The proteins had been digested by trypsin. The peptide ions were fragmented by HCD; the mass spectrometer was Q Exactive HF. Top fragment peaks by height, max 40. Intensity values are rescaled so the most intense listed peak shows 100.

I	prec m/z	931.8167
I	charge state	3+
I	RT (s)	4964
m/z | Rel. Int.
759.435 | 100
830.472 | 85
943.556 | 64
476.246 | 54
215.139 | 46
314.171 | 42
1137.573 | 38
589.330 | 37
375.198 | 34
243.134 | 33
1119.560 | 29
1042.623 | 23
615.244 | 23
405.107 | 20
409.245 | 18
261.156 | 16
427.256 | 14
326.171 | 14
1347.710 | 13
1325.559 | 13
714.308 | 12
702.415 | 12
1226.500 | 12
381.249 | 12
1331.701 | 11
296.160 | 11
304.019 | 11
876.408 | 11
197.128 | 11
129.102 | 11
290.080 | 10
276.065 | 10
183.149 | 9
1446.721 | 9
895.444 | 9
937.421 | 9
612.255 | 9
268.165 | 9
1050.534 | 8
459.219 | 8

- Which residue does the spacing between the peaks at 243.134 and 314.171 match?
  The difference is 71.037, which corresponds to alanine (A), residue mass 71.037.

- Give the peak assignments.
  [(261.16, "y2"), (375.20, "y3"), (476.25, "y4"), (589.33, "y5"), (702.42, "y6"), (759.44, "y7"), (830.47, "y8"), (943.56, "y9"), (1042.62, "y10"), (1331.70, "y12"), (1446.72, "y13"), (243.13, "b2"), (314.17, "b3"), (427.26, "b4"), (1050.53, "b9"), (1137.57, "b10"), (1347.71, "b12"), (876.41, "b15++"), (129.10, "y1-H2O"), (459.22, "y4-NH3"), (296.16, "b3-H2O"), (409.25, "b4-H2O"), (1119.56, "b10-H2O"), (215.14, "a2"), (276.07, "int(DC[+57.0215])"), (290.08, "int(C[+57.0215]E)"), (326.17, "int(PID)"), (405.11, "int(DC[+57.0215]E)"), (615.24, "int(PIDC[+57.0215]E)"), (714.31, "int(PIDC[+57.0215]EV)")]

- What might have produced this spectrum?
  ELALVNC[+57.0215]HLSPIDC[+57.0215]EVLAGLLTNNK, firm

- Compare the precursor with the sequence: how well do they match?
  The m/z calculates to 931.8140, so the error is +2.9 ppm.

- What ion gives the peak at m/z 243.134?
  That's b2 at m/z 243.134, in other words the first 2 residues (EL), charge 1+.

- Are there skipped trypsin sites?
  No.